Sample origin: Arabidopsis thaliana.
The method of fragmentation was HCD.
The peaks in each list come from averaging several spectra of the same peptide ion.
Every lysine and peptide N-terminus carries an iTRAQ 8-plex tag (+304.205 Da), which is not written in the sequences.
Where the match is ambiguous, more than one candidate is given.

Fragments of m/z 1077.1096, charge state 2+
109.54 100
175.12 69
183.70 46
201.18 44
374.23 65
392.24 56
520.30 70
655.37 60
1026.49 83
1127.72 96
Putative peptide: SQYLDDIAILTGATVIR [90%]
Mods: only the fixed ones | Molecular formula: C89[13C]7H161N24[15N]O30 | Intensity explained: 49%
Fragment assignments:
109.54 100 n/a
175.12 69 y1
183.70 46 n/a
201.18 44 n/a
374.23 65 n/a
392.24 56 b1
520.30 70 b2
655.37 60 a3
1026.49 83 b6
1127.72 96 n/a